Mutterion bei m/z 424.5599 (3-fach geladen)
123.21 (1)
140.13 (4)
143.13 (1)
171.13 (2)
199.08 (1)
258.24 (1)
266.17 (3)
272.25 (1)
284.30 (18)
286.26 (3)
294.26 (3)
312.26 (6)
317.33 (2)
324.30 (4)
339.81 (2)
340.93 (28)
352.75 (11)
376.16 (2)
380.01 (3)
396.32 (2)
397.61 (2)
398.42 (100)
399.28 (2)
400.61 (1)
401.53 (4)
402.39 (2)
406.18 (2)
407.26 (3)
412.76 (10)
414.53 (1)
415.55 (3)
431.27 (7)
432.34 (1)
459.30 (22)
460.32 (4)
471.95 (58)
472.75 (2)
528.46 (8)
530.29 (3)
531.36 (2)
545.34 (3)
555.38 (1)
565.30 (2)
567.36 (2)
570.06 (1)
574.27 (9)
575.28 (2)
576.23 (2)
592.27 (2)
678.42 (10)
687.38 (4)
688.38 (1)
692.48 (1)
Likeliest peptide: ESLFDLPVHSK (confidence 99%)
PTMs: none | Theoretical neutral mass: 1270.6558 Da | Matched intensity: 71% | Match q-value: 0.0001 | Neutral mass: 1270.658 Da
Fragment assignments: y5^2 = 284.30, y6^2 = 340.93, y7^2 = 398.42, y8^2 = 471.95, y9^2 = 528.46, y9^3 = 352.75, b4-18 = 459.30, b5-18 = 574.27, b6-18 = 687.38, b4-18 M+1 = 460.32, b5-18 M+1 = 575.28, b6-18 M+1 = 688.38

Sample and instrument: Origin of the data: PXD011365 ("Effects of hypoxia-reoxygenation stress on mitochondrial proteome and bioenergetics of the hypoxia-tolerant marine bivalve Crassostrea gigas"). This sample is of Magallana gigas origin. The sample: material: gill mitochondria; extract: phosphoprotein-enriched mitochondrial proteins. Digest: trypsin. The fragment scans are low resolution (about ±0.5 m/z).